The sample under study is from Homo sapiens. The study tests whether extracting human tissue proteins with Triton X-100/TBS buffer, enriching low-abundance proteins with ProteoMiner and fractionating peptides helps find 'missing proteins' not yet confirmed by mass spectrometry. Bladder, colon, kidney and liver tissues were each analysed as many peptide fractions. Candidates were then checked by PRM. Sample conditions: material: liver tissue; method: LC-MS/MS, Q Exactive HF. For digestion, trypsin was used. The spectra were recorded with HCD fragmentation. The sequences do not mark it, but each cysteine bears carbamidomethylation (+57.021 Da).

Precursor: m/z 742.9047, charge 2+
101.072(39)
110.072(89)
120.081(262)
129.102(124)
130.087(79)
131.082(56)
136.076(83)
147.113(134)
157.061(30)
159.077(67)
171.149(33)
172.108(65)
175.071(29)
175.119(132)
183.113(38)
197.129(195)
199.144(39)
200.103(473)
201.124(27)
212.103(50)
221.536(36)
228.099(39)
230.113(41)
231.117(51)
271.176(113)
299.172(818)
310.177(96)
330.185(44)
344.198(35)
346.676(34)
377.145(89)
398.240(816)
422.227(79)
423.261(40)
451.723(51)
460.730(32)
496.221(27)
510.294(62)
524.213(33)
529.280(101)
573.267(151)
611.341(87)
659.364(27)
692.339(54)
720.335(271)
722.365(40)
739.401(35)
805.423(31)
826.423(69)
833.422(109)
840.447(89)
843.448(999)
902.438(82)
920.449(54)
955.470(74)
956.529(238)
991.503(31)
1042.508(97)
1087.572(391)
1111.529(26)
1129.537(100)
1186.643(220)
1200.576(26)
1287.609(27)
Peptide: (carb)-GVVVMIPSYALHR, secure, 99%
PTMs: carbamylation on the N-terminus; Chemical formula: C67H109N19O17S; Monoisotopic mass: 1483.7970 Da; Intensity explained: 61%; Protein match: Cytochrome P450 3A4 (CYP3A4, P08684)
Interpreted peaks: imm. H 110.072, imm. Y 136.076, VV-CO internal 171.149, a2 172.108, y1 175.119, VV internal 199.144, b2 200.103, VM internal 231.117, a3 271.176, b3 299.172, VVM internal 330.185, VMI internal 344.198, b4 398.240, y7++ 422.227, b5 529.280, y5 659.364, y7-NH3 826.423, y7 843.448, y8 956.529, y9 1087.572, y10 1186.643